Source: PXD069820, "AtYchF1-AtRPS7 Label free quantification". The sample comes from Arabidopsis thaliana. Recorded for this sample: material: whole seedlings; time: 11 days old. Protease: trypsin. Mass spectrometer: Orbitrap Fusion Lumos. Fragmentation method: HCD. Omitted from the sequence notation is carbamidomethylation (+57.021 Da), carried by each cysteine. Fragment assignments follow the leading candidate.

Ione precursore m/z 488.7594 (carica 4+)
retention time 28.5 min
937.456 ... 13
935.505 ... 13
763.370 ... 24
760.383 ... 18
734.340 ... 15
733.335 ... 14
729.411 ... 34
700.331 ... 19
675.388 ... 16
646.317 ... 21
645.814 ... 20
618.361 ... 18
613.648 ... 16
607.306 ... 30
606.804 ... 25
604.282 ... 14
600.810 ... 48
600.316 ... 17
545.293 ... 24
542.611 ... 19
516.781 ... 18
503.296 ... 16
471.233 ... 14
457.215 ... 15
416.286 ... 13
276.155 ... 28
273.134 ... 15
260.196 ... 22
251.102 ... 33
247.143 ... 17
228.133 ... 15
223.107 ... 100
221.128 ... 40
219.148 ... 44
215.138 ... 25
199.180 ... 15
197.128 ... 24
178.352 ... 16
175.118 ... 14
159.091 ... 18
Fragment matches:
260.196,y2
503.296,y4
645.814,y11^2
542.611,y14^3
613.648,y16^3
228.133,b2
159.091,immonium W
646.317,y11^2+i
Call: LNVHVVPHSHDDVGWLK, 90%
Mods: none
Precursor error: +1.1 ppm
Explained intensity: 16%